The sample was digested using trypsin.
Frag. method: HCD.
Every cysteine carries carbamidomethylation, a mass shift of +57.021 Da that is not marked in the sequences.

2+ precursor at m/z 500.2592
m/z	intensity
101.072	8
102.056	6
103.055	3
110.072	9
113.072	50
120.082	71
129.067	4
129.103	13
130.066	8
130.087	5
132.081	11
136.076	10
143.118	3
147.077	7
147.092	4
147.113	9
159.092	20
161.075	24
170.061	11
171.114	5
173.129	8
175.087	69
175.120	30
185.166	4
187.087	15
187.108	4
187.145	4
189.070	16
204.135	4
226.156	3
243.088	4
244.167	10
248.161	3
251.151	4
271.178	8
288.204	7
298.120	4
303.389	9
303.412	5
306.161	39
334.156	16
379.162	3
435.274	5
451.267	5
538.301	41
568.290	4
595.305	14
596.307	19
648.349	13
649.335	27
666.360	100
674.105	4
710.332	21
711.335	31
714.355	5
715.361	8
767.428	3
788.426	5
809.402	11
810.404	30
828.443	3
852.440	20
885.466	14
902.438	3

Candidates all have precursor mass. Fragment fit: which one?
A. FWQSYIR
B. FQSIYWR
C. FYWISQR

The answer is A. Count the b and y ions that match: 7 for A, 2 for B and 2 for C.

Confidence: confident
Annotation: 101.072 -> imm. Q, 120.082 -> imm. F, 136.076 -> imm. Y, 159.092 -> imm. W, 175.120 -> y1, 271.178 -> y2-NH3, 288.204 -> y2, 306.161 -> a2, 334.156 -> b2, 379.162 -> int(QSY), 451.267 -> y3, 538.301 -> y4, 648.349 -> y5-H2O, 649.335 -> y5-NH3, 666.360 -> y5, 852.440 -> y6
Looks chimeric with: GMVDCFIR, charge 2, m/z 499.24; its peaks: 189.070 -> b2, 435.274 -> y3, 595.305 -> y4, 710.332 -> y5, 809.402 -> y6